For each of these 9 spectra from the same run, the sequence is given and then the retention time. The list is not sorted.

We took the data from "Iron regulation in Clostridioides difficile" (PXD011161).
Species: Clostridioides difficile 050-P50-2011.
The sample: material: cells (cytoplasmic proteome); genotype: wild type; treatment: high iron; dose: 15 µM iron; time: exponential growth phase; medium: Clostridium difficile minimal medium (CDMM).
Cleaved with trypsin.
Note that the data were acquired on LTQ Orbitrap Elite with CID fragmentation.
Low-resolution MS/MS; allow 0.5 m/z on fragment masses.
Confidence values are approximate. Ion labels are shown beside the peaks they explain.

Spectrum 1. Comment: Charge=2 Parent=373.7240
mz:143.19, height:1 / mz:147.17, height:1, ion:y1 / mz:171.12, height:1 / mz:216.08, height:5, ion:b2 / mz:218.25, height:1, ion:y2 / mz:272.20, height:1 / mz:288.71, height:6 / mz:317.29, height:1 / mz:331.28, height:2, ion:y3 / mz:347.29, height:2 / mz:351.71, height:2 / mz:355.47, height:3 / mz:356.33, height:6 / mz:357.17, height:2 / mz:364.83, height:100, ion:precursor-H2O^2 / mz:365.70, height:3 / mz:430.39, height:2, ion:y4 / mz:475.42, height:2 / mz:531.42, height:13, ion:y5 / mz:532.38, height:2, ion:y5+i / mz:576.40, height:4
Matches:
- TNTVIAK 0.99
Retention time: 14.6 min

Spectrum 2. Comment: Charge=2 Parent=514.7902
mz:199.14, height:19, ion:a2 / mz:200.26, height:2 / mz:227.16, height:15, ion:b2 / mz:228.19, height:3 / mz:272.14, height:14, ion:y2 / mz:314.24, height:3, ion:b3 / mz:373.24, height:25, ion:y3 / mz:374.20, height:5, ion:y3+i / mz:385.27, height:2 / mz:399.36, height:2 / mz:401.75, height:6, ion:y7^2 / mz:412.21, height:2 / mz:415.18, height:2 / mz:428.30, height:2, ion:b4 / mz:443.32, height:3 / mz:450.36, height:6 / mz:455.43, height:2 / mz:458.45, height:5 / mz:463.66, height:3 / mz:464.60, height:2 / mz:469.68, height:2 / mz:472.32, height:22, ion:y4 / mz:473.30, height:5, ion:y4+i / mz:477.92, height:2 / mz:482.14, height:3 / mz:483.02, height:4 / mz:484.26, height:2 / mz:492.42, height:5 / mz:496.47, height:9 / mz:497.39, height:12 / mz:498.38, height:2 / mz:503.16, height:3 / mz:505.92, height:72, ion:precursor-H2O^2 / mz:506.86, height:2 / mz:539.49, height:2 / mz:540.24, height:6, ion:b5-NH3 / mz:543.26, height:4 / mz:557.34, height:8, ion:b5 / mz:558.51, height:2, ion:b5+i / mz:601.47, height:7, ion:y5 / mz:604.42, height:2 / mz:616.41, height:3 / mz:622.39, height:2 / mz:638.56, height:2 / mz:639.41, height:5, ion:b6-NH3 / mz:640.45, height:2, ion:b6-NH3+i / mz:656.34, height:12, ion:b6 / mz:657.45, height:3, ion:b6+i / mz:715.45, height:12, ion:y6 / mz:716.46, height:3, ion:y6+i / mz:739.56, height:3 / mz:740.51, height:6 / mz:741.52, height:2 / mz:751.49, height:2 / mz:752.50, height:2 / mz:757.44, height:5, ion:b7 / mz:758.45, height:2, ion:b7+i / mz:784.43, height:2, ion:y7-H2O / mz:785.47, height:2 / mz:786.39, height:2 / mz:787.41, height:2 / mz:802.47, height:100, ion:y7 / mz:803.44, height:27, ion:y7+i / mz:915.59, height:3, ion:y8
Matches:
- LISNEVTPR 0.99
Retention time: 31.6 min

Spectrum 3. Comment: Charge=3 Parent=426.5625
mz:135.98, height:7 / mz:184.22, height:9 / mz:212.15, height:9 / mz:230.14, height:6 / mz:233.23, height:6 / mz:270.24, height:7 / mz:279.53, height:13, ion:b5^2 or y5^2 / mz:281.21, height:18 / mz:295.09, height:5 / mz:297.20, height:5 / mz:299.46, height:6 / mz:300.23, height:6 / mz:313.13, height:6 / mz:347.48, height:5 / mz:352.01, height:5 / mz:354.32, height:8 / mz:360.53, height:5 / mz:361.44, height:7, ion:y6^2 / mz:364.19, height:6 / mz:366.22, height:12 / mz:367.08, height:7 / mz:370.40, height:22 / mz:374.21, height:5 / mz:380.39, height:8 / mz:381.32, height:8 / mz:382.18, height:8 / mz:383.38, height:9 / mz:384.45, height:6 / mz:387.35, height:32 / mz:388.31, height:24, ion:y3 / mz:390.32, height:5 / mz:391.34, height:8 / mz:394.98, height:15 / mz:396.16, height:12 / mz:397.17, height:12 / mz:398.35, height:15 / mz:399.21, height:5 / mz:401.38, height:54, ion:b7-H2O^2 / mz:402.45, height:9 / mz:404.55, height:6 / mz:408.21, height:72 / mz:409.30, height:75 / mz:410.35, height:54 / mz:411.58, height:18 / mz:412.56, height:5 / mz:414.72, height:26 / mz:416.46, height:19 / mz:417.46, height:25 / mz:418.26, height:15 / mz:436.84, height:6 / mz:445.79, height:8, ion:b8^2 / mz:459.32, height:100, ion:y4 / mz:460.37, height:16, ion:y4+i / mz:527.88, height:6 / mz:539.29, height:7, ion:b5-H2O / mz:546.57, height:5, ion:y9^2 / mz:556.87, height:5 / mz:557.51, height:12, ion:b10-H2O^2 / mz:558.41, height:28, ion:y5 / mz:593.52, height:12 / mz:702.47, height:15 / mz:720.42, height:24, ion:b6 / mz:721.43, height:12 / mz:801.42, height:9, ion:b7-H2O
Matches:
- EGLEQYVALQK 0.99
Retention time: 53.9 min

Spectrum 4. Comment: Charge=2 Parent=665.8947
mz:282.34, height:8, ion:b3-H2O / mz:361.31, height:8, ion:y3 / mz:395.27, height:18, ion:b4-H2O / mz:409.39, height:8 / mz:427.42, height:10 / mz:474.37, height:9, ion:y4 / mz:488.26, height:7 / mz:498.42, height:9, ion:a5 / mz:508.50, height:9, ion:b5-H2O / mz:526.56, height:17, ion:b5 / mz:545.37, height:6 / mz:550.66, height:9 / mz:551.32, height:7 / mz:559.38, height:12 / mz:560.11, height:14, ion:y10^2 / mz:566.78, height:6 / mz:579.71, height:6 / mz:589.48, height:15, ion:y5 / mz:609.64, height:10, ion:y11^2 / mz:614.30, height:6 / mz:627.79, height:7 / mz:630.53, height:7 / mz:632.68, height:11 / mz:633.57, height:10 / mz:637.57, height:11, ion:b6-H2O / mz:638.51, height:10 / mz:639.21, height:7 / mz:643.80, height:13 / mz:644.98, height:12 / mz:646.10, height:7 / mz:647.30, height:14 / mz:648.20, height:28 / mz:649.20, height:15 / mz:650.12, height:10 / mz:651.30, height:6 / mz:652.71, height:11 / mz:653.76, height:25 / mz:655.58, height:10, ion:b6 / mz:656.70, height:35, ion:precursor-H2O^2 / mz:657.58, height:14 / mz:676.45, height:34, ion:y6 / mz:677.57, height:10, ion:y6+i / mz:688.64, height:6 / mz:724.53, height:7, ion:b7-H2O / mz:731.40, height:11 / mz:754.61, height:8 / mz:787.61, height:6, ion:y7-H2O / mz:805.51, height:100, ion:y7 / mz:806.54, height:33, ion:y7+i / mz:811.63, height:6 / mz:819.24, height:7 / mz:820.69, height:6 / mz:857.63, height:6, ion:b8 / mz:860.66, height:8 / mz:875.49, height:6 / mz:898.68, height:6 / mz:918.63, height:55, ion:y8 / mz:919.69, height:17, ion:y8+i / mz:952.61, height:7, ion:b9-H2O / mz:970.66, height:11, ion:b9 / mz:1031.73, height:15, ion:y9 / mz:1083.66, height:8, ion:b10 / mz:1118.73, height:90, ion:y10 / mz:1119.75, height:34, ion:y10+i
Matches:
- LVSLLESDILTK 0.99
Retention time: 72.2 min

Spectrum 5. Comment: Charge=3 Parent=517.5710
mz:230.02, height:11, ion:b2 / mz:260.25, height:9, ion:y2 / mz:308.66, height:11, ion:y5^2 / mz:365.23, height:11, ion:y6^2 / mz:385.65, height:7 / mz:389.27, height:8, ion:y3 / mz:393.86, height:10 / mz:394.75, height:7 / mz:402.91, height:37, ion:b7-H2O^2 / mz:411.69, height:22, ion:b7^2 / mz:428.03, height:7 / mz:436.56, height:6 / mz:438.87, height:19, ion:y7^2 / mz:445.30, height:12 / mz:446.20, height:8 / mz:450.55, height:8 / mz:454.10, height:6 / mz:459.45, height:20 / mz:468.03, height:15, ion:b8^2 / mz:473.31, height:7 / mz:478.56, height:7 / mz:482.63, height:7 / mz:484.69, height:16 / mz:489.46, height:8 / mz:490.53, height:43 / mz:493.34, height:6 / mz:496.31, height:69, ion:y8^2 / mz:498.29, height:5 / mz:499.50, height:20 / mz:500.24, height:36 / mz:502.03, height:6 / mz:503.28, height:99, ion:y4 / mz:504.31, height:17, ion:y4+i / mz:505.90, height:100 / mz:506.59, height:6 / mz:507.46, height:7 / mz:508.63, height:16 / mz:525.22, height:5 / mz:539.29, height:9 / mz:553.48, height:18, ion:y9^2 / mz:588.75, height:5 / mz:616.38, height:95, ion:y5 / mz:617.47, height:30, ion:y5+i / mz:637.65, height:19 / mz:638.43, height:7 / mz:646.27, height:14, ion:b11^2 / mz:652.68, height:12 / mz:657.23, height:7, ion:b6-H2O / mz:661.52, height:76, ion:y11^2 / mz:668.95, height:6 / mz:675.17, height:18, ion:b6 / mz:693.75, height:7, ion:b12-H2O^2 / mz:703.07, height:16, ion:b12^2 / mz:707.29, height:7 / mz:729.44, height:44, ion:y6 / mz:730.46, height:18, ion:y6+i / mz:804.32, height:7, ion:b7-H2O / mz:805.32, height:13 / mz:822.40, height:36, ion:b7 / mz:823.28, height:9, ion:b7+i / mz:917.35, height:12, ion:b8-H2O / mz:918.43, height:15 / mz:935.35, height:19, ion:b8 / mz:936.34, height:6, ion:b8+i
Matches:
- DNSENDM[Oxidation]LLNEIK 0.99
Retention time: 53.8 min

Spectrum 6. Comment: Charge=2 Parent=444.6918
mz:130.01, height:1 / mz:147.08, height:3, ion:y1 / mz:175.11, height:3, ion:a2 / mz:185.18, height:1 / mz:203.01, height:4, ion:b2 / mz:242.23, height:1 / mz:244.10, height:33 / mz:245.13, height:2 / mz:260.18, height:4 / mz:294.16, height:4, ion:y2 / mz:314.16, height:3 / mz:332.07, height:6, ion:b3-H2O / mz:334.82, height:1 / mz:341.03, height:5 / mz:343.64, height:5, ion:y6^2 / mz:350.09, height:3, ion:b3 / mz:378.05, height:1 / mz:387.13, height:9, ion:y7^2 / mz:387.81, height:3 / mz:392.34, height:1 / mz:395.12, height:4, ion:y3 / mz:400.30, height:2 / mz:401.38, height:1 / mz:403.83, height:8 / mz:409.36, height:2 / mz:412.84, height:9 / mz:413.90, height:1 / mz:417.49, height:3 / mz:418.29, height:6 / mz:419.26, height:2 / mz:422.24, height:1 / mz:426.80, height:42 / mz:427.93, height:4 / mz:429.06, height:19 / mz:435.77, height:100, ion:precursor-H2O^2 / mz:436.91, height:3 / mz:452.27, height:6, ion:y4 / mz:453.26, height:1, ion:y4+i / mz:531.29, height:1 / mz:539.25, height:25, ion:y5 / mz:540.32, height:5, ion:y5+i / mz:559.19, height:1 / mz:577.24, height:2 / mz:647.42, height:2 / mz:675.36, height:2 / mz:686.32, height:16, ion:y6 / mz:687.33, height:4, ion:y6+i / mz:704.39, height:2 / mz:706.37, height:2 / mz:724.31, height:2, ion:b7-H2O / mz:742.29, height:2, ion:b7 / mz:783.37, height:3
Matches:
- DSM[Oxidation]SGTFK 0.99
Retention time: 15.8 min

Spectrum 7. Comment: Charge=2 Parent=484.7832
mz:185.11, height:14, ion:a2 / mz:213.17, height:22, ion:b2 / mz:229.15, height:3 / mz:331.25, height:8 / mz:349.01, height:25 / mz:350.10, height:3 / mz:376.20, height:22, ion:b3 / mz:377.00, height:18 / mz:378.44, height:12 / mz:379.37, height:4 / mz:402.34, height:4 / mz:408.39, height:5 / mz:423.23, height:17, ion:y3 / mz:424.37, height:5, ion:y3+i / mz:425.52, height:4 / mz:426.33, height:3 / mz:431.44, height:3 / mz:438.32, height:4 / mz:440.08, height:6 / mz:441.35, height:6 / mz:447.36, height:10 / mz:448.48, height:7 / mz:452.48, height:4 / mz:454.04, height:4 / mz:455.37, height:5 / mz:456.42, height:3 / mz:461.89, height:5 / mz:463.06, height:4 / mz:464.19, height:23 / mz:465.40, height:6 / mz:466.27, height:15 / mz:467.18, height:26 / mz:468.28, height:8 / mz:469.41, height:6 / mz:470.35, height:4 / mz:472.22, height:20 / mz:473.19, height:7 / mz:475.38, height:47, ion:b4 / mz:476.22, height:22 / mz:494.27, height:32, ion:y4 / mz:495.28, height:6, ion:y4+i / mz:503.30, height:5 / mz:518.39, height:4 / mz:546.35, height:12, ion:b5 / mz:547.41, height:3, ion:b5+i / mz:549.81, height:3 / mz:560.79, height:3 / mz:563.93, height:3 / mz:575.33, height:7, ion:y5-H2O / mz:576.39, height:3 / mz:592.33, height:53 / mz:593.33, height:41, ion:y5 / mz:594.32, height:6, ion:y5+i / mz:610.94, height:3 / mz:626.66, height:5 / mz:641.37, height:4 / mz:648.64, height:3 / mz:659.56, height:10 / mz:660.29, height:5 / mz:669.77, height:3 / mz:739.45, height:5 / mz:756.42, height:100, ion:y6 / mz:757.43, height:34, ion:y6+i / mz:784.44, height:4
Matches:
- VLYVAFTR 0.95
Retention time: 53.4 min

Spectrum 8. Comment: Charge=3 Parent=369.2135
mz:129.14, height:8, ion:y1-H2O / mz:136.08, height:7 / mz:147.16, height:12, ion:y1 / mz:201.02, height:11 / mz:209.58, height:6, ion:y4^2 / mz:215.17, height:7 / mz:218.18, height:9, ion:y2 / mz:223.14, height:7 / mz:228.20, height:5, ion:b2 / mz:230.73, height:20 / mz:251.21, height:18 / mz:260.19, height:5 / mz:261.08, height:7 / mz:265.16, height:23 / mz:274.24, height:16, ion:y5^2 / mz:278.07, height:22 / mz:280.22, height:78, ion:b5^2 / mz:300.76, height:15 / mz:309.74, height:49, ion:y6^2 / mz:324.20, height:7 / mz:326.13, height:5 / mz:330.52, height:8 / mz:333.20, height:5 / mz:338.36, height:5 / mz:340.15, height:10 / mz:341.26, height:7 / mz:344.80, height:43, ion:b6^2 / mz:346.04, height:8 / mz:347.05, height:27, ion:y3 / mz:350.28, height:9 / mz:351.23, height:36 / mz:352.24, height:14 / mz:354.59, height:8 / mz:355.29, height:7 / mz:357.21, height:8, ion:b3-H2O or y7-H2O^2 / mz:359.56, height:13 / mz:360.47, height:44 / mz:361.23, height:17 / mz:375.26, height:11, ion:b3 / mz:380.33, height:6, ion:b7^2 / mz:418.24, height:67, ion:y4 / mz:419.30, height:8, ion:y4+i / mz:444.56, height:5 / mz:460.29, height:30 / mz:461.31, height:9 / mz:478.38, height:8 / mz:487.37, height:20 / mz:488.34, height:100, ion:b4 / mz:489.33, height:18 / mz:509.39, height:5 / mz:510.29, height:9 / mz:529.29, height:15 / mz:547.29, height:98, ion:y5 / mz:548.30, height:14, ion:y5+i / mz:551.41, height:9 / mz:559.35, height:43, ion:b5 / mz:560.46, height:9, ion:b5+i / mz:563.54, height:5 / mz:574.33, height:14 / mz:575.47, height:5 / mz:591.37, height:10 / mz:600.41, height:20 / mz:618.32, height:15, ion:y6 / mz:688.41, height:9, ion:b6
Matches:
- KVFIAEAEAK 0.99
Retention time: 30.8 min

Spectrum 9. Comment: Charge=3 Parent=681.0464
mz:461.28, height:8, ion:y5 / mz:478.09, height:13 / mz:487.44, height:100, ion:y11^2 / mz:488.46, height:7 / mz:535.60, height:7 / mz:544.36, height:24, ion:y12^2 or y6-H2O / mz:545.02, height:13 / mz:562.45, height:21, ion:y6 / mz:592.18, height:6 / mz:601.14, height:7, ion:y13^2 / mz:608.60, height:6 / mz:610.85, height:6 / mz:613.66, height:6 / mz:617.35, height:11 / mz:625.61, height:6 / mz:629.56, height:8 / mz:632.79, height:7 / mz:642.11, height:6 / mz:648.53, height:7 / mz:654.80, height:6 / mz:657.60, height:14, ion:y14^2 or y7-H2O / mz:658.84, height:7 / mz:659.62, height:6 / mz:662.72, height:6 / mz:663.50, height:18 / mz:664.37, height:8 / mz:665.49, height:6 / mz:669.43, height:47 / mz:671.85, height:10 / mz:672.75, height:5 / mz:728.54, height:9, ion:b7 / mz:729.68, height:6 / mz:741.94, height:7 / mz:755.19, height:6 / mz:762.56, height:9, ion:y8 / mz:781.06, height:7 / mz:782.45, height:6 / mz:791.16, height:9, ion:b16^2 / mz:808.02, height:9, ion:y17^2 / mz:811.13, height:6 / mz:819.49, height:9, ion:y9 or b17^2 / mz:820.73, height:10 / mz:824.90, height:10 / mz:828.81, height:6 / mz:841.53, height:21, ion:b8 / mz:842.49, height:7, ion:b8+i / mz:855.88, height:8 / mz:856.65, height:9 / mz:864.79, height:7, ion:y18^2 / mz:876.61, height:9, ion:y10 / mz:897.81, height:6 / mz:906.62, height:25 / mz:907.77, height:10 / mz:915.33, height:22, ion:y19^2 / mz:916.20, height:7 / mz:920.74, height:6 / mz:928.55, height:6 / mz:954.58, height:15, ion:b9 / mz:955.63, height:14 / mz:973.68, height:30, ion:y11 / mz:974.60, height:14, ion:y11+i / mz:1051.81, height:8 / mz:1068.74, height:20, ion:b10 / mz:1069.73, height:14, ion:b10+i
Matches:
- IVTLDGEILNPGGSLTGGSLK 0.99
Retention time: 71.9 min